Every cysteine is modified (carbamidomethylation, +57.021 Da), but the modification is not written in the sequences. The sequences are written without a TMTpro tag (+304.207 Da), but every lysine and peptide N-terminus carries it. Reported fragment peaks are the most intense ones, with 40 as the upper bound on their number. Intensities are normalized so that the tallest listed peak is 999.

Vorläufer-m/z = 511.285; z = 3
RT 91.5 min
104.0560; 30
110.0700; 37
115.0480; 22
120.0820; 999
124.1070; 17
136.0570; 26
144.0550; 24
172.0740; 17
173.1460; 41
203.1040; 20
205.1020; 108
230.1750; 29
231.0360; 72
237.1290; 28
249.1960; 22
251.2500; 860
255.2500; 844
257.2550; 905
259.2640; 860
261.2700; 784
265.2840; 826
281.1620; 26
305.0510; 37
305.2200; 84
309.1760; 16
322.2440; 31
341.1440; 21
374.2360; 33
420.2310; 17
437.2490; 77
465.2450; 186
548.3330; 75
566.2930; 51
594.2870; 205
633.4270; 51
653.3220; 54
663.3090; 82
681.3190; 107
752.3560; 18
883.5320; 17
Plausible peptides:
1) CESAFLS[-18.0106]K	fair, 65%
Annotation: 120.0820 imm F | 437.2490 a1 | 465.2450 b1 | 566.2930 a2 | 594.2870 b2 | 633.4270 y3 | 653.3220 a3 | 663.3090 b3-H2O | 681.3190 b3 | 752.3560 b4

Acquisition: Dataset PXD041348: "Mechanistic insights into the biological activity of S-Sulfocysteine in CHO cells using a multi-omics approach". The sample material stems from Cricetulus griseus. Conditions of this sample: run type: fraction series; strain: CHO-K1 GS; material: cells; extract: tryptic peptides, high pH reversed-phase fraction; fraction: fraction 3. The proteins underwent trypsin digestion. Which instrument? timsTOF Pro.